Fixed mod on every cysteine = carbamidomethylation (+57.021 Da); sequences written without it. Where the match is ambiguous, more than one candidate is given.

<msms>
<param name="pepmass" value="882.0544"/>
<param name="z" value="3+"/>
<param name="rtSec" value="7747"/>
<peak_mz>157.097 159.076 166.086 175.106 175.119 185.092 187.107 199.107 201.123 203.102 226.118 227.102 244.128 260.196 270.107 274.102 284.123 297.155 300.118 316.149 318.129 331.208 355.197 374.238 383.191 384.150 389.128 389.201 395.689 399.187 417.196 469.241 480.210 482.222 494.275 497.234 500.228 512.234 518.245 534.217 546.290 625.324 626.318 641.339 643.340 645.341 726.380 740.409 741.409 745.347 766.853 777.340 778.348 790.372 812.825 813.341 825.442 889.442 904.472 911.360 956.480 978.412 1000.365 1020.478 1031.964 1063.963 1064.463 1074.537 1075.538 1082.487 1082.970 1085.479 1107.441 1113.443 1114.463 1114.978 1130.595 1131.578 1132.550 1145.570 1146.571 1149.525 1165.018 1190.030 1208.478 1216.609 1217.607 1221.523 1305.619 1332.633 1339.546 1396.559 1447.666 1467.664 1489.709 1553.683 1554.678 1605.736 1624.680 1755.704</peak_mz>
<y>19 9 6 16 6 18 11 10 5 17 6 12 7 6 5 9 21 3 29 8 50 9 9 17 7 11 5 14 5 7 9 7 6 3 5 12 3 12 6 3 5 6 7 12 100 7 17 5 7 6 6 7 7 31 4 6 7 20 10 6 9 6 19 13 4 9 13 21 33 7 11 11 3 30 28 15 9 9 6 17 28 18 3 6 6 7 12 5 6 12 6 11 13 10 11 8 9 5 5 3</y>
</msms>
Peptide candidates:
1. TTDVTGNCELPEGVEMVM(ox)PGDNIK plus a sodium ion in place of a proton (+21.982 Da), site not determined - highly likely, 90%
From protein: Elongation factor Tu (tufA, P09591) | Residues: 338-361 | Taxon: Pseudomonas aeruginosa | Neutral mass: 2643.141 Da
Fragment annotation:
643.340,y6
318.129,b3
790.372,y7
1113.443,b10
300.118,b3-H2O
284.123,int. PEG
889.442,y8
157.097,int. GV
1000.365,b9
1149.525,y10
185.092,b2-H2O
374.238,y3
203.102,b2
726.380,y7-CH4SO
175.106,a2
389.201,a4
1020.478,y9
1064.463,y19^2 M+1
227.102,int. PE
497.234,int. PGDNI
512.234,int. PEGVE
384.150,int. PGDN
1396.559,b13
199.107,int. PE-CO
956.480,y9-CH4SO
159.076,int. TG
1063.963,y19^2
417.196,b4
316.149,int. TDV
383.191,int. PEGV
626.318,y6-NH3
825.442,y8-CH4SO
399.187,b4-H2O
625.324,y6-H2O
1339.546,b12
518.245,b5
978.412,y17^2
1305.619,y12
260.196,y2
1624.680,b15
546.290,y5
201.123,int. VT
395.689,y7^2
270.107,int. PGD
1221.523,y22^2
1031.964,y19-CH4SO^2
500.228,b5-H2O
1755.704,b16

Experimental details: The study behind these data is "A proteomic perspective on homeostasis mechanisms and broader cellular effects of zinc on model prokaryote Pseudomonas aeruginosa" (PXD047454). Organism: Pseudomonas aeruginosa PAO1. Experimental condition: material: cells; medium: M9 minimal medium; time: 16 h (mid-log phase). The enzyme used for digestion was trypsin. Measured on Q Exactive.